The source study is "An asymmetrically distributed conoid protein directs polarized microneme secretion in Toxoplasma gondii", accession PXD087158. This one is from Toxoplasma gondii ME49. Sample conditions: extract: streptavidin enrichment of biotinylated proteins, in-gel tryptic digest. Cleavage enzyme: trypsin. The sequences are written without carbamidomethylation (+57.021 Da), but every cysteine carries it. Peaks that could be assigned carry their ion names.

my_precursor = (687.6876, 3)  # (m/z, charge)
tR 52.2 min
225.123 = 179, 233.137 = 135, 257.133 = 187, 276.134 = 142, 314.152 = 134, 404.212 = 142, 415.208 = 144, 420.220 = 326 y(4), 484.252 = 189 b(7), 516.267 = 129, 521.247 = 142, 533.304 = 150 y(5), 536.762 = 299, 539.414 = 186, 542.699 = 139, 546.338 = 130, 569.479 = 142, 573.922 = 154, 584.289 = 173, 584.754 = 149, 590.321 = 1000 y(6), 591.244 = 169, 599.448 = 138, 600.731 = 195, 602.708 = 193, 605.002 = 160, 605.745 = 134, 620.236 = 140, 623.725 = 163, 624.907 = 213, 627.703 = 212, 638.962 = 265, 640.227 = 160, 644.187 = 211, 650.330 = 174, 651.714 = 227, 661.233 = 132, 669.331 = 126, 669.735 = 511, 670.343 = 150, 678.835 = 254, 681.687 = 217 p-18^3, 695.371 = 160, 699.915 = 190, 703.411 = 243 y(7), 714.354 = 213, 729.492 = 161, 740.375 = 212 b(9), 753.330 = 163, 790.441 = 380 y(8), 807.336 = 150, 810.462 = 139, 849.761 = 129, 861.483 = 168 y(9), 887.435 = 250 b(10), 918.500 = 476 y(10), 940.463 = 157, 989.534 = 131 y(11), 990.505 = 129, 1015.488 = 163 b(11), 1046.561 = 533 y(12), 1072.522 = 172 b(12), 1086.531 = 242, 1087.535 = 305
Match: AGVGGAAQQFQGAGASLGLGTSR
Conf.: 0.99
Next best: nothing close
Modifications: none
Explained intensity: 34%
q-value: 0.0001
Protein match: Periodic tryptophan protein PWP2, putative (TGME49_295680, A0A125YFJ2)
Taxon: Toxoplasma gondii
Precursor neutral mass: 2060.041 Da
Order not shown by the fragments: A1-A7, G20-R23